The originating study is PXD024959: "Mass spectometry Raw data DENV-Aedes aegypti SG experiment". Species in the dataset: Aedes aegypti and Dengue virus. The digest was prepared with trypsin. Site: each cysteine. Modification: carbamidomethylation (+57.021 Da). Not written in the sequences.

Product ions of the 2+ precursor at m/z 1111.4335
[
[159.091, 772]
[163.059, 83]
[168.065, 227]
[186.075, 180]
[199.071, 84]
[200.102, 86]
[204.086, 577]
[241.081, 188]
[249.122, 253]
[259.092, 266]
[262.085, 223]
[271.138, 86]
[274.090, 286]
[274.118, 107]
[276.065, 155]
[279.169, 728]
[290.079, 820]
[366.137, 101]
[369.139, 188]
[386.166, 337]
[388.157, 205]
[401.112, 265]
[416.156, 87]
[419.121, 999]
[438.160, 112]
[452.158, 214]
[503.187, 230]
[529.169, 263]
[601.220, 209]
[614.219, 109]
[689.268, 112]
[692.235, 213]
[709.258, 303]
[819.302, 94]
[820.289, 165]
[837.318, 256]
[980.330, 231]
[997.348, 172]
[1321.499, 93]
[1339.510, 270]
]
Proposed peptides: {"QAADCYQCLNDWCEEFL": "99%"}
Molecular formula: C94H132N24O33S3
Theoretical neutral mass: 2220.8551 Da
Intensity explained: 72%
Backbone bonds with an ion: 8 of 16
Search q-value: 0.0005
Precursor neutral mass: 2220.852 Da
Order not shown by the fragments: Q1-A2, C5-Y6, L9-D11, W12-E15, F16-L17
Identified fragments: 419.121 is int. CEE, 290.079 is int. CE, 159.091 is Imm-W, 279.169 is y2, 386.166 is b4, 709.258 is b6, 1339.510 is b11, 259.092 is int. EE, 401.112 is int. CEE-H2O, 529.169 is b5-NH3, 837.318 is b7, 503.187 is int. CLND, 262.085 is int. CE-CO, 452.158 is int. CYQ, 692.235 is b6-NH3, 241.081 is int. EE-H2O, 369.139 is b4-NH3, 997.348 is b8, 820.289 is b7-NH3, 276.065 is int. DC, 819.302 is b7-H2O, 1321.499 is b11-H2O, 416.156 is int. NDW, 200.102 is b2, 271.138 is b3